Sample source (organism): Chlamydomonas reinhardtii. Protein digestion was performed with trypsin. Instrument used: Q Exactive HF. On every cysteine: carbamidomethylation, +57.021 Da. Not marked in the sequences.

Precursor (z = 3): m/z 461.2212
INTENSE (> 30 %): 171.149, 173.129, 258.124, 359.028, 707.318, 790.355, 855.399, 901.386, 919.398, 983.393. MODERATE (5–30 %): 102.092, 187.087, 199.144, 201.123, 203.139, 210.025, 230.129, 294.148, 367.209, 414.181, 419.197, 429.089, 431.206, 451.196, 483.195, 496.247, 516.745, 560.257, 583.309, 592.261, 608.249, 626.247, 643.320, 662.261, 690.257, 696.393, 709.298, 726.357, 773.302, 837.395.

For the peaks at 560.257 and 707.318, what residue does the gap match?
Gap 147.061: phenylalanine (F), residue mass 147.068.

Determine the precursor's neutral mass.
From (m/z − 1.00728) × 3 we get 1380.642 Da.

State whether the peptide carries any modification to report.
Yes, it is modified: oxidation on M6 and oxidation on M10.

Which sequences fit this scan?
VVSIEM(+15.99)FEHM(+15.99)K (0.99)

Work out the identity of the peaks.
- 919.40: y7-64
- 790.36: y6-64
- 983.39: y7
- 171.15: a2
- 707.32: y5
- 643.32: y5-64
- 560.26: y4
- 431.21: y3
- 367.21: y3-64
- 294.15: y2
- 483.20: y7-18(2+)
- 199.14: b2
- 592.26: y9(2+)
- 414.18: y3-17